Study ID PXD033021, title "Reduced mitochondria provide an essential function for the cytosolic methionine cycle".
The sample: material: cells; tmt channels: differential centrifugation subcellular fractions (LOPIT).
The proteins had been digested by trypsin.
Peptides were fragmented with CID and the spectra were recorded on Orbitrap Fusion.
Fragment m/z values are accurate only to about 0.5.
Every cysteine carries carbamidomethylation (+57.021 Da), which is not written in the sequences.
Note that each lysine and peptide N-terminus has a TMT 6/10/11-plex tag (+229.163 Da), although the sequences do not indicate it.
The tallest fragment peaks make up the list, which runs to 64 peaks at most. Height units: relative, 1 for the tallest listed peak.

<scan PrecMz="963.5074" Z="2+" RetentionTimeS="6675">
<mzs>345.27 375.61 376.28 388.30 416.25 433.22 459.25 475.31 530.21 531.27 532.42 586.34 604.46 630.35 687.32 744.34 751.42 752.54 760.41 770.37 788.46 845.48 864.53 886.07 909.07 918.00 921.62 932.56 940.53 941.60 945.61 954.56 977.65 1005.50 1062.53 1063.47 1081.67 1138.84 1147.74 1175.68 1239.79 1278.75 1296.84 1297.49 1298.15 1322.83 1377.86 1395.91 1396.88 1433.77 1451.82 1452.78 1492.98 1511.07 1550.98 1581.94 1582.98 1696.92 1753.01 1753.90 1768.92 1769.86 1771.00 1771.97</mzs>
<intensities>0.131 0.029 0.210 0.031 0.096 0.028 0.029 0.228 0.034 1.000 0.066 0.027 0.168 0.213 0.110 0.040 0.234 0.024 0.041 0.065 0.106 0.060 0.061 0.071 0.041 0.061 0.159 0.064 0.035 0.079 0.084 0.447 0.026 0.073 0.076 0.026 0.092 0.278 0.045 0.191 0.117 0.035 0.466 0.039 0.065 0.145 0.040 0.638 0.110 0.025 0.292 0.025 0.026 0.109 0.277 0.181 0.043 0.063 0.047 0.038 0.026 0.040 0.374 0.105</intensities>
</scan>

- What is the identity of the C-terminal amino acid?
  Lysine (K)

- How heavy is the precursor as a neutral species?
  1925.000 Da, the result of (m/z minus 1.00728) times 2.

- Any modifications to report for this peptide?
  No, none.

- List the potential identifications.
  DADVGTGCGLFEVK, probability 0.99

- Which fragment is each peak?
  376.28 -> y1; 475.31 -> y2; 604.46 -> y3; 751.42 -> y4; 864.53 -> y5; 921.62 -> y6; 1081.67 -> y7; 1138.84 -> y8; 1239.79 -> y9; 1296.84 -> y10; 1395.91 -> y11; 1511.07 -> y12; 1581.94 -> y13; 345.27 -> b1; 416.25 -> b2; 531.27 -> b3; 630.35 -> b4; 687.32 -> b5; 788.46 -> b6; 845.48 -> b7; 1005.50 -> b8; 1062.53 -> b9; 1175.68 -> b10; 1322.83 -> b11; 1451.82 -> b12; 1550.98 -> b13; 586.34 -> y3-H2O; 1278.75 -> y10-H2O; 1377.86 -> y11-H2O; 1492.98 -> y12-H2O; 770.37 -> b6-H2O; 1433.77 -> b12-H2O; 388.30 -> a2; 760.41 -> a6; 954.56 -> prec-H2O++; 532.42 -> b3 M+1; 752.54 -> y4 M+1; 1063.47 -> b9 M+1; 1396.88 -> y11 M+1; 1452.78 -> b12 M+1; 1582.98 -> y13 M+1

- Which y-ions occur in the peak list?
  y1, y2, y3, y4, y5, y6, y7, y8, y9, y10, y11, y12 and y13.

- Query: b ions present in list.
  b1, b2, b3, b4, b5, b6, b7, b8, b9, b10, b11, b12 and b13.

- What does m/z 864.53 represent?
  Peak m/z 864.53 -> y5: the last 5 residues (LFEVK), charge 1+.

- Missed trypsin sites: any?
  The peptide contains none.